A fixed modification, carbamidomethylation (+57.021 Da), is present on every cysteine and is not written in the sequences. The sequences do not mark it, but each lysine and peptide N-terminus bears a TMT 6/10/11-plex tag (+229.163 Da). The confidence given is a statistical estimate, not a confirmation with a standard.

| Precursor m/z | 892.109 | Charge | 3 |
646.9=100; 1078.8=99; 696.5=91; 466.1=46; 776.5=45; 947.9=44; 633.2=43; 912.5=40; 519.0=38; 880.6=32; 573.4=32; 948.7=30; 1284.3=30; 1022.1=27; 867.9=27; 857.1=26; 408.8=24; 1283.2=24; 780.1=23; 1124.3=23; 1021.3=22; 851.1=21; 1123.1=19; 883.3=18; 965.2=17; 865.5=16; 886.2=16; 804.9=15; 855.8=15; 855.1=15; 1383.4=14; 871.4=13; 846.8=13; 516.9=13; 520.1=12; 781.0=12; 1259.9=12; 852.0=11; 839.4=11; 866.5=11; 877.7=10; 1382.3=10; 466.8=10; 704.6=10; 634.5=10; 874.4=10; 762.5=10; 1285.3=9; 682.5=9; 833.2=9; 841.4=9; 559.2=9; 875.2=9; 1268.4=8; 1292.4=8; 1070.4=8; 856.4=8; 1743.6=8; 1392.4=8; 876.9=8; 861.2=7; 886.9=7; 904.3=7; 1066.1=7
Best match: KNDDTLFVCGTNAFNPSCR
Confidence: confident
Modifications: only the fixed ones
Bond coverage: 13 of 18
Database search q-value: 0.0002
Protein match: Semaphorin-6A (Sema6a, O35464)
Location: 127-145
Protein's organism: Mus musculus
Measured neutral mass: 2673.305 Da
Residues whose order the peaks leave open: K1-D3, P16-R19
Assigned peaks:
- 408.8: b3++
- 466.1: b4++
- 516.9: b5++
- 519.0: y4+
- 520.1: y4+ isotope
- 559.2: a1+
- 573.4: b6++
- 633.2: y5+
- 646.9: b7++
- 682.5: y12-H2O++
- 696.5: b8++
- 776.5: b9++
- 780.1: y6+
- 781.0: y6+ isotope
- 804.9: b10++
- 833.2: y7-H2O+
- 851.1: y7+
- 852.0: y7+ isotope
- 855.8: b11++
- 886.2: precursor-H2O+++
- 912.5: b12++
- 947.9: b13++
- 965.2: y8+
- 1021.3: b14++
- 1066.1: y9+
- 1078.8: b15++
- 1123.1: y10+
- 1283.2: y11+
- 1292.4: b7+
- 1382.3: y12+
- 1743.6: y15+

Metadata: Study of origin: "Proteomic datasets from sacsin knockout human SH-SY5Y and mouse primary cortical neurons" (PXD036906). This one is from Mus musculus. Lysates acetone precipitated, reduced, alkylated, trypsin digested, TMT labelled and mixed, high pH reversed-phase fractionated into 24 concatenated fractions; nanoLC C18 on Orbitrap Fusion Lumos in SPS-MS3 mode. The proteins had been digested by trypsin. Which fragmentation method? CID. Fragment tolerance: 0.5 m/z.